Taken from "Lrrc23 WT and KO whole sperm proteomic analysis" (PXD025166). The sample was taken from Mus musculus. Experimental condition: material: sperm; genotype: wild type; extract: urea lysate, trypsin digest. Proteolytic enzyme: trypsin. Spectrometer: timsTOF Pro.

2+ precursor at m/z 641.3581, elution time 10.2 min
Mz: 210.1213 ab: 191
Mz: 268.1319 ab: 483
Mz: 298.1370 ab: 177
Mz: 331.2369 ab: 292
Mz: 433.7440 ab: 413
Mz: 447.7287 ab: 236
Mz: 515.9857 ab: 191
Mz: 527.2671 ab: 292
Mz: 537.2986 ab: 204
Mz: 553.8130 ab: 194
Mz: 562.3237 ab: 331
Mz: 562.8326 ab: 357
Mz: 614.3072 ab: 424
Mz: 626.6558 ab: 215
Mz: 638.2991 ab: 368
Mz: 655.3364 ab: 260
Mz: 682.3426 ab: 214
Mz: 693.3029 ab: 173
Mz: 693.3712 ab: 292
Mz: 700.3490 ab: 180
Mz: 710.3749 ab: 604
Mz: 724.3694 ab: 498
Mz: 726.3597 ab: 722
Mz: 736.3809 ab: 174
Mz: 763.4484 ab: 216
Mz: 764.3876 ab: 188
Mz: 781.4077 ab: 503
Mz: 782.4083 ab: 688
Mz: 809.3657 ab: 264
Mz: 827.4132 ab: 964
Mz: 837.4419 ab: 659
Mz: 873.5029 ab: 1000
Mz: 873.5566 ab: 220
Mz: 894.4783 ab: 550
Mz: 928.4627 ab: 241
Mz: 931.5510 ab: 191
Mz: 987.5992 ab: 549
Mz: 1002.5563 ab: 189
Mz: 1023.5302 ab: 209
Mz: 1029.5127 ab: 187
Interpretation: (+57.02)-THIDTVINALK, moderate
Measured neutral mass: 1280.702 Da
Peak labels: 331.2369 y3, 553.8130 y10-NH3²⁺, 562.3237 y10²⁺, 724.3694 b6, 837.4419 b7, 873.5029 y8